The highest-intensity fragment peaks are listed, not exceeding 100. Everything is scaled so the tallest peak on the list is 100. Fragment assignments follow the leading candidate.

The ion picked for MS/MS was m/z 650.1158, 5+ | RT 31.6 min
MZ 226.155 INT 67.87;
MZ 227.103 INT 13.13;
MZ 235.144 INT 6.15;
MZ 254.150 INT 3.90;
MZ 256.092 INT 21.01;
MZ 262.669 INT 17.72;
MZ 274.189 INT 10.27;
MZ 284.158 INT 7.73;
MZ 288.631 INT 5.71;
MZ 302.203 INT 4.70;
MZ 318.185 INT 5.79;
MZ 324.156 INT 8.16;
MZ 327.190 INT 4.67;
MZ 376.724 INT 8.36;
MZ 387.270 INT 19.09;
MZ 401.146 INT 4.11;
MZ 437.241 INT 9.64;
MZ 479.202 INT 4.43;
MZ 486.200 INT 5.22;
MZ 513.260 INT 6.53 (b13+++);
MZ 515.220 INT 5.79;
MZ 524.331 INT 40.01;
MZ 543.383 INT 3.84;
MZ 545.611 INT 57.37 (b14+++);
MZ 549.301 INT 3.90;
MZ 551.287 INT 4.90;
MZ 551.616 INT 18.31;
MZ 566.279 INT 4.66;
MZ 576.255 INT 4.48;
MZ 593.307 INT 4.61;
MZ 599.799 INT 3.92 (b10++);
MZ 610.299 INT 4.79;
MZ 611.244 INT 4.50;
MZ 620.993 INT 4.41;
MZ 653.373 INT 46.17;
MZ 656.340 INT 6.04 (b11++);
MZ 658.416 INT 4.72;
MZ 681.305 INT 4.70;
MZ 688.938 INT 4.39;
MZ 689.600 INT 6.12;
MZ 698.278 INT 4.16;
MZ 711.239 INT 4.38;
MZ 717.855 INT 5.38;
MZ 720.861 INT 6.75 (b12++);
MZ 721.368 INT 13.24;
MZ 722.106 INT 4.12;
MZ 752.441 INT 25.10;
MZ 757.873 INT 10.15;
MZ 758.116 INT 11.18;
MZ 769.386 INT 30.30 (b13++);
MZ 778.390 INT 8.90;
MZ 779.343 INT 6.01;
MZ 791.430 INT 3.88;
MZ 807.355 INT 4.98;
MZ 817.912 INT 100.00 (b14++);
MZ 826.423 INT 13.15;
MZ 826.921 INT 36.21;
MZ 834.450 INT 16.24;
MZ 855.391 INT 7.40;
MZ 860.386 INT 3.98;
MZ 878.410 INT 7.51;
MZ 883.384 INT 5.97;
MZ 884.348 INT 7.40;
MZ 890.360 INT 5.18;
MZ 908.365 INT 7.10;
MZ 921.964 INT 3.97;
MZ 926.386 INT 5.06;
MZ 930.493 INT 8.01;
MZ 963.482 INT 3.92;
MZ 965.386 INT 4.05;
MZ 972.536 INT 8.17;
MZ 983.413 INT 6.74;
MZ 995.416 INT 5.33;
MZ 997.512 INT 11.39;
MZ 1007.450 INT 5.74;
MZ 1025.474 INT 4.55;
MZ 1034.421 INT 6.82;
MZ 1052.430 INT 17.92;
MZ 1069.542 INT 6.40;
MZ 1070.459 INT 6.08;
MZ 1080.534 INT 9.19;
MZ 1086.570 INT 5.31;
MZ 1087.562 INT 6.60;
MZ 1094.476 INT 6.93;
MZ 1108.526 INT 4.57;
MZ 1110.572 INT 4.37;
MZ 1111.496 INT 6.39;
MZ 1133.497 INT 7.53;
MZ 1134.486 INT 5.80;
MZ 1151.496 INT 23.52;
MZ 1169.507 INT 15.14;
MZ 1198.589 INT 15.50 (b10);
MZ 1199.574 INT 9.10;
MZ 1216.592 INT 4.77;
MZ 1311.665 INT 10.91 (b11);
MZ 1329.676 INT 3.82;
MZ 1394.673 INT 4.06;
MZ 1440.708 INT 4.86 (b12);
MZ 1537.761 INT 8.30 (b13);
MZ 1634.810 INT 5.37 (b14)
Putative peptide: C(+57.02)QTPIKMKPNIEPPENVEWSGAEASMFR
P(correct): 0.50
Also possible: anything else, 0.50

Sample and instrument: Species: Ursus arctos arctos. Sample details: material: blood plasma (EDTA); extract: 50K MWCO filter permeate. Digestion was done with trypsin. Instrument = Q Exactive HF; fragmentation = HCD.